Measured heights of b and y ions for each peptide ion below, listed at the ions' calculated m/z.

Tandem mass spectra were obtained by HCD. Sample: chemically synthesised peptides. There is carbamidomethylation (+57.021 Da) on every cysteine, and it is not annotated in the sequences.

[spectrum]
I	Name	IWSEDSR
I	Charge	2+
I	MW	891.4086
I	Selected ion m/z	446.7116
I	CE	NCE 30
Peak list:
175.119: 3.0 = y1
262.151: 42.0 = y2
300.171: 9.0 = b2
377.178: 5.0 = y3
390.170: 1.0 = y6++
506.221: 6.0 = y4
593.253: 100.0 = y5
779.332: 45.0 = y6

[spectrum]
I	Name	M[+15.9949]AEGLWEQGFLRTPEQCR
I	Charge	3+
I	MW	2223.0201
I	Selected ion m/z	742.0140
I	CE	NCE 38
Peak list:
175.119: 55.0 = y1
219.080: 61.0 = b2
335.150: 7.0 = y2
348.122: 28.0 = b3
405.144: 10.0 = b4
463.208: 33.0 = y3
530.272: 3.0 = y8++
603.806: 6.0 = y9++
632.317: 23.0 = y10++
689.304: 51.0 = y5
696.346: 61.0 = y11++
760.867: 51.0 = y12++
790.351: 32.0 = y6
853.907: 100.0 = y13++
910.449: 20.0 = y14++
938.960: 90.0 = y15++
1003.481: 47.0 = y16++
1039.000: 17.0 = y17++

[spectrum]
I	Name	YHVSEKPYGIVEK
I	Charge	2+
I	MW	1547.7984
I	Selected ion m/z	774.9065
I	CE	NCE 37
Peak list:
147.113: 8.0 = y1
276.155: 8.0 = y2
301.130: 100.0 = b2
375.224: 10.0 = y3
400.198: 26.0 = b3
487.230: 4.0 = b4
488.308: 2.0 = y4
545.329: 7.0 = y5
616.273: 3.0 = b5
693.375: 3.0 = y12++
708.393: 2.0 = y6
744.367: 3.0 = b6
805.445: 23.0 = y7
933.540: 5.0 = y8
1061.505: 1.0 = b9
1149.615: 10.0 = y10
1174.589: 2.0 = b10
1248.683: 9.0 = y11

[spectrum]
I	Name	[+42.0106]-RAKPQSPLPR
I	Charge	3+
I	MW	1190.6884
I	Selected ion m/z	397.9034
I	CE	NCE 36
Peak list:
175.119: 17.0 = y1
199.119: 20.0 = b1
199.629: 2.0 = b3++
241.658: 12.0 = y4++
248.156: 12.0 = b4++
270.156: 23.0 = b2
272.172: 50.0 = y2
312.185: 2.0 = b5++
355.701: 4.0 = b6++
385.256: 18.0 = y3
397.730: 4.0 = y7++
398.251: 52.0 = b3
404.227: 4.0 = b7++
460.769: 3.0 = b8++
482.309: 100.0 = y4
495.304: 3.0 = b4
569.341: 57.0 = y5
623.362: 3.0 = b5
697.399: 10.0 = y6
710.394: 3.0 = b6
794.452: 3.0 = y7

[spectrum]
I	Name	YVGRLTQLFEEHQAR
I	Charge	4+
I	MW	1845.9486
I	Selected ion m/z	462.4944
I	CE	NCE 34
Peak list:
175.119: 32.0 = y1
246.156: 27.0 = y2
256.140: 49.0 = y4++
263.139: 12.0 = b2
320.662: 12.0 = y5++
374.215: 72.0 = y3
385.183: 13.0 = y6++
458.717: 40.0 = y7++
466.272: 2.0 = b8++
509.939: 2.0 = y12+++
511.274: 96.0 = y4
515.259: 10.0 = y8++
528.946: 84.0 = y13+++
561.969: 42.0 = y14+++
579.289: 2.0 = y9++
589.346: 4.0 = b5
629.812: 4.0 = y10++
640.316: 82.0 = y5
686.354: 2.0 = y11++
690.393: 3.0 = b6
769.359: 100.0 = y6
792.916: 4.0 = y13++
818.452: 6.0 = b7
916.427: 56.0 = y7
931.536: 2.0 = b8
1029.511: 9.0 = y8

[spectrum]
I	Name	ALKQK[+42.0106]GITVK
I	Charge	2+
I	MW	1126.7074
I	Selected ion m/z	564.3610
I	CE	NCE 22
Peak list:
147.113: 20.0 = y1
185.128: 7.0 = b2
246.181: 6.0 = y2
313.223: 5.0 = b3
347.229: 16.0 = y3
441.282: 7.0 = b4
441.774: 2.0 = b8++
472.300: 100.0 = y8++
517.334: 16.0 = y5
528.842: 14.0 = y9++
611.388: 11.0 = b5
687.440: 16.0 = y6
781.493: 15.0 = b7
815.499: 41.0 = y7
882.541: 7.0 = b8
943.594: 19.0 = y8
981.609: 14.0 = b9

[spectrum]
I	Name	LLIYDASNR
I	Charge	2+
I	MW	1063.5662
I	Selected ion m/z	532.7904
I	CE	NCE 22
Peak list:
227.175: 100.0 = b2
289.162: 1.0 = y2
340.259: 27.0 = b3
376.194: 5.0 = y3
419.706: 36.0 = y7++
447.231: 11.0 = y4
476.248: 5.0 = y8++
503.323: 3.0 = b4
562.258: 30.0 = y5
618.350: 2.0 = b5
725.321: 67.0 = y6
838.405: 68.0 = y7
951.489: 4.0 = y8

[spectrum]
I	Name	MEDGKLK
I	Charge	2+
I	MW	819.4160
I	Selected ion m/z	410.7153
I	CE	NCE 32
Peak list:
147.113: 19.0 = y1
260.197: 22.0 = y2
261.090: 21.0 = b2
388.292: 8.0 = y3
445.313: 48.0 = y4
560.340: 94.0 = y5
674.318: 3.0 = b6
689.383: 100.0 = y6

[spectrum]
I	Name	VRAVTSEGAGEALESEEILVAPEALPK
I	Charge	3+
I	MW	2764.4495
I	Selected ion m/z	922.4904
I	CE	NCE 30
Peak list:
147.113: 7.0 = y1
244.166: 60.0 = y2
256.177: 2.0 = b2
327.214: 4.0 = b3
357.250: 12.0 = y3
426.282: 11.0 = b4
428.287: 10.0 = y4
464.746: 5.0 = b10++
527.330: 10.0 = b5
529.267: 10.0 = b11++
564.786: 22.0 = b12++
614.362: 6.0 = b6
621.328: 11.0 = b13++
654.382: 94.0 = y6
685.849: 15.0 = b14++
725.419: 100.0 = y7
729.365: 6.0 = b15++
743.405: 15.0 = b7
793.886: 12.0 = b16++
800.426: 6.0 = b8
824.488: 83.0 = y8
858.408: 55.0 = b17++
871.463: 22.0 = b9
914.950: 13.0 = b18++
928.485: 11.0 = b10
937.572: 68.0 = y9
1050.656: 22.0 = y10
1056.545: 2.0 = b21++
1057.527: 27.0 = b11
1128.564: 39.0 = b12
1179.698: 13.0 = y11
1241.648: 30.0 = b13
1308.741: 5.0 = y12
1370.691: 24.0 = b14
1395.773: 8.0 = y13
1457.723: 5.0 = b15
1524.816: 5.0 = y14
1715.808: 4.0 = b17

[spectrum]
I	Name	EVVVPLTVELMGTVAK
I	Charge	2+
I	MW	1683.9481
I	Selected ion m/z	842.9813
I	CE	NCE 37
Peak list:
147.113: 3.0 = y1
218.150: 8.0 = y2
229.118: 100.0 = b2
317.218: 3.0 = y3
328.187: 44.0 = b3
418.266: 4.0 = y4
427.255: 2.0 = b4
475.287: 13.0 = y5
606.328: 13.0 = y6
719.412: 10.0 = y7
848.455: 9.0 = y8
947.523: 7.0 = y9
1048.571: 12.0 = y10
1161.655: 5.0 = y11
1258.708: 25.0 = y12
1357.776: 2.0 = y13

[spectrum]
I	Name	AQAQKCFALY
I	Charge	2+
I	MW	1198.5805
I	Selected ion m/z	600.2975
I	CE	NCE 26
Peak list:
136.074: 17.0 = imm(Y)
182.081: 51.0 = y1
200.103: 50.0 = b2
271.140: 14.0 = b3
295.165: 52.0 = y2
366.202: 2.0 = y3
399.199: 15.0 = b4
417.700: 12.0 = b7++
453.219: 41.0 = b8++
465.231: 1.0 = y7++
500.750: 4.0 = y8++
509.761: 16.0 = b9++
513.271: 1.0 = y4
527.294: 3.0 = b5
564.779: 1.0 = y9++
673.301: 2.0 = y5
687.324: 5.0 = b6
801.396: 12.0 = y6
834.393: 14.0 = b7
905.430: 100.0 = b8
929.455: 8.0 = y7
1000.492: 41.0 = y8
1018.514: 29.0 = b9

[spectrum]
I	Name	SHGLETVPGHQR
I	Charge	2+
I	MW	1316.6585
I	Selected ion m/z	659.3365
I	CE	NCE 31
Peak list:
175.119: 6.0 = y1
225.098: 83.0 = b2
282.120: 33.0 = b3
303.178: 4.0 = y2
395.204: 12.0 = b4
440.236: 2.0 = y3
497.258: 4.0 = y4
524.246: 12.0 = b5
547.291: 2.0 = y10++
594.311: 78.0 = y5
615.821: 17.0 = y11++
625.294: 8.0 = b6
693.379: 13.0 = y6
724.362: 8.0 = b7
794.427: 32.0 = y7
923.469: 38.0 = y8
1036.553: 18.0 = y9
1093.575: 100.0 = y10